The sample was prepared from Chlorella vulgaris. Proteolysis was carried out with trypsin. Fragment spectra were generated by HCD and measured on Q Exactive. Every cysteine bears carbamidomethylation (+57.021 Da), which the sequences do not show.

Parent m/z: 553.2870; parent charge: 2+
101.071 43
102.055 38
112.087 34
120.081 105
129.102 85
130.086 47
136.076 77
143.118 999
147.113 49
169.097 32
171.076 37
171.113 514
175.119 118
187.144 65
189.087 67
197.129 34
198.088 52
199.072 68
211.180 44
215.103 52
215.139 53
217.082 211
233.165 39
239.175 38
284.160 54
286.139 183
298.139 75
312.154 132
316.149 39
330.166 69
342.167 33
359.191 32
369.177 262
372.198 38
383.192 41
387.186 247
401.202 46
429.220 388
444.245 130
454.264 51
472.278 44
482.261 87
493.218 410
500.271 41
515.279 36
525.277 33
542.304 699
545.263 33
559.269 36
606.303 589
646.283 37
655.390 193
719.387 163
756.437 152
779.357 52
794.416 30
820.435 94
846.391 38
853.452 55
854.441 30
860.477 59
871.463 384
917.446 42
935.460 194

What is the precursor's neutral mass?
Result 1104.559 Da; calc: (m/z − 1.00728) × 2.

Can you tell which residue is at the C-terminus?
Arginine, i.e. R.

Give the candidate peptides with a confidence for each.
#1 AVDTIIGNM(+15.99)R 99%

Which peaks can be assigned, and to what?
mz,ion
112.087,imm. R-NH3
143.118,a2
171.113,b2
175.119,y1
187.144,TI-CO internal
189.087,DT-CO internal
197.129,TI-H2O internal
199.072,DT-H2O internal
215.103,VD internal
215.139,TI internal
217.082,DT internal
286.139,b3
298.139,VDT-H2O internal
312.154,DTI-H2O internal
316.149,VDT internal
330.166,DTI internal
359.191,a4
369.177,b4-H2O
372.198,y3-CH4SO
387.186,b4
429.220,y4-CH4SO
472.278,a5
482.261,b5-H2O
493.218,y4
500.271,b5
542.304,y5-CH4SO
606.303,y5
655.390,y6-CH4SO
719.387,y6
756.437,y7-CH4SO
820.435,y7
871.463,y8-CH4SO
917.446,y8-H2O
935.460,y8

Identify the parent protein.
Membrane-associated 30 kDa chloroplastic (D9Q98_001461, A0A9D4U1Y9), residues 169 to 178.

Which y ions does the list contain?
y1, y4, y5, y6, y7 and y8.